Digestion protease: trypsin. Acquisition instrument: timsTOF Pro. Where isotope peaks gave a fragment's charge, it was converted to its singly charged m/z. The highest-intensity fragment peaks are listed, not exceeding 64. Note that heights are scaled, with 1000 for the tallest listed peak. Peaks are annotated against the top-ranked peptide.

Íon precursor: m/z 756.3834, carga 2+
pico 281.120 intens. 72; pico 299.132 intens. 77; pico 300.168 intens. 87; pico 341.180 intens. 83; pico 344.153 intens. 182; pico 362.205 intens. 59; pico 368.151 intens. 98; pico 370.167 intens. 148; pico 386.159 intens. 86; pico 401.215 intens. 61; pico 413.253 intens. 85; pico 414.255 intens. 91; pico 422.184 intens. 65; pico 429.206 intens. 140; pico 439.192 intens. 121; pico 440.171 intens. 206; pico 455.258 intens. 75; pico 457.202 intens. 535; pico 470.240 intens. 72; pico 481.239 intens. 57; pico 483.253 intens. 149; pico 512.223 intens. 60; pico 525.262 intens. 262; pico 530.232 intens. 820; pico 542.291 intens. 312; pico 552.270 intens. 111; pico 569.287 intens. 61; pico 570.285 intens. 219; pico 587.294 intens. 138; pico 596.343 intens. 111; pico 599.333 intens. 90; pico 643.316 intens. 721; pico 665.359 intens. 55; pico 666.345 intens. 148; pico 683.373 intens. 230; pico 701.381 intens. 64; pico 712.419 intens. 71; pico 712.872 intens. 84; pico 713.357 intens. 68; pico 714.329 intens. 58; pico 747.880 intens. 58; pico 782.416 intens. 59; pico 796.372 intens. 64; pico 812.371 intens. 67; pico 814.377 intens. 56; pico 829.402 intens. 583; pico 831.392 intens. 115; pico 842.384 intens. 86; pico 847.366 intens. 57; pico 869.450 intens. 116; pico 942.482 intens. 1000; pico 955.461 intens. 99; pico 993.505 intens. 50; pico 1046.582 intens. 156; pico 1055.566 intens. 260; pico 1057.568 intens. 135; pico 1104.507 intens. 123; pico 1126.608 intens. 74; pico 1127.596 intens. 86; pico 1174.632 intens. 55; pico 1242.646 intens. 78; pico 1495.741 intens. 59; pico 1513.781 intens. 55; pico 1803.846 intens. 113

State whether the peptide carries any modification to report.
No.

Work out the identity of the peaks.
942.482 -> y7 | 530.232 -> y4 | 643.316 -> y5 | 829.402 -> y6 | 457.202 -> b5 | 542.291 -> a6 | 1055.566 -> y8 | 683.373 -> b7 | 570.285 -> b6 | 440.171 -> b5-NH3 | 344.153 -> y3 | 483.253 -> PSNAI internal | 666.345 -> b7-NH3 | 429.206 -> a5 | 587.294 -> WLWT internal | 439.192 -> b5-H2O | 869.450 -> b8 | 552.270 -> b6-H2O | 596.343 -> PSNAIL internal | 368.151 -> b4-H2O | 599.333 -> LWLW internal | 300.168 -> LW internal | 413.253 -> ILW internal | 712.872 -> y12^2+ | 299.132 -> PSN internal | 1126.608 -> y9 | 401.215 -> LWT internal | 512.223 -> y4-H2O | 747.880 -> parent-NH3^2+ | 665.359 -> b7-H2O

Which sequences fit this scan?
SPSNAILWLWTSH
Match confidence: near certain

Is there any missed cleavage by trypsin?
It has none.

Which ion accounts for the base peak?
The signal at m/z 942.482 corresponds to y7, namely the last 7 residues (LWLWTSH), charge 1+.

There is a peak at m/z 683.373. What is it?
The peak at m/z 683.373 belongs to b7, i.e. the first 7 residues (SPSNAIL), charge 1+.

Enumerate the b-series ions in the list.
b5, b6, b7 and b8.